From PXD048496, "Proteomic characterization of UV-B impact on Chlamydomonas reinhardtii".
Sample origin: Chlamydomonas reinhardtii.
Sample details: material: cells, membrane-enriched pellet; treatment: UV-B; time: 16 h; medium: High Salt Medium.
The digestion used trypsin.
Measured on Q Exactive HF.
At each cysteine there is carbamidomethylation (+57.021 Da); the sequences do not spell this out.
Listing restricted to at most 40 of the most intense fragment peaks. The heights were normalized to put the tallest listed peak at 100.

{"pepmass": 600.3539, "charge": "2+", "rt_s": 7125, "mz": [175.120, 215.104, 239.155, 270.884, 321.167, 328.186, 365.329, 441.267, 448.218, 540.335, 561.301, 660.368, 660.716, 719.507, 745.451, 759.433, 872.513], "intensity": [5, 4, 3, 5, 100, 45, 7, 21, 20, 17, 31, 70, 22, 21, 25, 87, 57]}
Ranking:
* [+27.9949]-SVLLVVLTGDR (0.85)
Mods: formylation on the N-terminus; Precursor error: +0.9 ppm; Matched intensity: 66%; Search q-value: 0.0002; Protein match: ATP synthase gamma chain, chloroplastic (ATPC, P12113); Protein's organism: Chlamydomonas reinhardtii
Peak annotations:
mz,ion
175.120,y1
215.104,b2
328.186,b3
441.267,b4
448.218,y4
540.335,b5
561.301,y5
660.368,y6
759.433,y7
872.513,y8